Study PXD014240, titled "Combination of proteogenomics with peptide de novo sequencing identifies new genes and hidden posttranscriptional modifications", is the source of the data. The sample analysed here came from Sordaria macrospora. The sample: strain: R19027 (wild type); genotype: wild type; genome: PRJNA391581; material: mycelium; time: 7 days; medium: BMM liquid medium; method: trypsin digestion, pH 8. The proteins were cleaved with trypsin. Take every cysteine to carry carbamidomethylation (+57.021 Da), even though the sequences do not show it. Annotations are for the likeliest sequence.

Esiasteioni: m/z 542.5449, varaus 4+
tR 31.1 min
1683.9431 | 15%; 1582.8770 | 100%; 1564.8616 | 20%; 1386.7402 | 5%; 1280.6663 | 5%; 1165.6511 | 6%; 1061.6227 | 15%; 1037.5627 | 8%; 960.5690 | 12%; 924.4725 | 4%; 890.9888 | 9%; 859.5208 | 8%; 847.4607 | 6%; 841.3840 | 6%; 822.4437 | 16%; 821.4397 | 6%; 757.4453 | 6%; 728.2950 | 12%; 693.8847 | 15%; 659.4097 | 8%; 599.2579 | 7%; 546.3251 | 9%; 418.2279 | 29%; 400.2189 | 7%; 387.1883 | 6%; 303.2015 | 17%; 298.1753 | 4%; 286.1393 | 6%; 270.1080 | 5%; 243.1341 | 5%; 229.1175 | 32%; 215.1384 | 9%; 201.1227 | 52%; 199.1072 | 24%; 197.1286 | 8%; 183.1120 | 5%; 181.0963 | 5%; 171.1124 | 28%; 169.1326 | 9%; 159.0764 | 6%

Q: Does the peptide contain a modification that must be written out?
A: Yes, specifically deamidation on N18.

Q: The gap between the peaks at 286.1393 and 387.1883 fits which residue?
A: The spacing comes out at 101.0490. That corresponds to threonine (T), residue mass 101.0477.

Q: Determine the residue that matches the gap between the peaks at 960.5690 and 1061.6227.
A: Delta = 101.0537; match: threonine (T) (residue mass 101.0477).

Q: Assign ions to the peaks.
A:
303.2015,y3 +GVK
418.2279,y4 +N[Deamidated]
546.3251,y5 +K
659.4097,y6 +I
859.5208,y8 +SI
960.5690,y9 +T
1061.6227,y10 +T
1386.7402,y13 +TSH
693.8847,y13++
1582.8770,y15 +PV
1683.9431,y16 +T
890.9888,y17++ +P
229.1175,b2 +VE
286.1393,b3 +G
387.1883,b4 +T
400.2189,y4-H2O
1564.8616,y15-H2O
924.4725,b18-NH3++
201.1227,a2
159.0764,int(GT)
169.1326,int(PV-CO)
171.1124,int(TP-CO)
181.0963,int(TP-H2O)
197.1286,int(PV)
199.1072,int(TP)
298.1753,int(TPV)

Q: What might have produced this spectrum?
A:
- VEGTPTPVTSHTTSIIKN[Deamidated]GVK (prob. 0.99)

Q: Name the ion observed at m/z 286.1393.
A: Ion b3 is the peak at m/z 286.1393: the first 3 residues (VEG), charge 1+.

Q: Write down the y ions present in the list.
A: y3, y4, y5, y6, y8, y9, y10, y13, y15, y16 and y17.

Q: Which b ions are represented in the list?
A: b2, b3 and b4.